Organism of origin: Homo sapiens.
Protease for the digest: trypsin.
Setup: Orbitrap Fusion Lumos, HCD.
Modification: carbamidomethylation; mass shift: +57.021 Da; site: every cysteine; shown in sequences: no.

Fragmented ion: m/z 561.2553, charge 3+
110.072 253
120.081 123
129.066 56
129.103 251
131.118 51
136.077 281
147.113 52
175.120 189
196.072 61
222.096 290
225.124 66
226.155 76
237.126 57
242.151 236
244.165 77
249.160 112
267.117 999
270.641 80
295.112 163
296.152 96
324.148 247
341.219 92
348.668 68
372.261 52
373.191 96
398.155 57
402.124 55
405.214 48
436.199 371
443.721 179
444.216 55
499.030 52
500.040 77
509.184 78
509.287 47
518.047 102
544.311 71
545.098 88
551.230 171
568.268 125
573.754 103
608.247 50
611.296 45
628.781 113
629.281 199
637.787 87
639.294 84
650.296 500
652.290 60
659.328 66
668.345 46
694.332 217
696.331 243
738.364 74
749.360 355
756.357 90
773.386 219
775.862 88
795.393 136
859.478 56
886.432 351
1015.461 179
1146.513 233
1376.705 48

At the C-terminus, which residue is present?
It is arginine (R).

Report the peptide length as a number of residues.
13 amino acid residues.

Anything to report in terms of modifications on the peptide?
None.

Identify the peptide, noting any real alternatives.
  MYLQMEHVVDTCR, probability 99%

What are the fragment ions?
imm. H at 110.072, imm. Y at 136.077, y(1) at 175.120, int(LQ) at 242.151, a(2) at 267.117, b(2) at 295.112, int(LQM) at 373.191, int(YLQ) at 405.214, y(3) at 436.199, y(7)^2 at 443.721, y(4) at 551.230, y(9)^2 at 573.754, y(10)-H2O^2 at 628.781, y(10)-NH3^2 at 629.281, y(10)^2 at 637.787, y(5) at 650.296, y(11)^2 at 694.332, y(6) at 749.360, y(12)^2 at 775.862, y(7) at 886.432, y(8) at 1015.461, y(9) at 1146.513

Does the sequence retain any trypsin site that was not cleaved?
None present.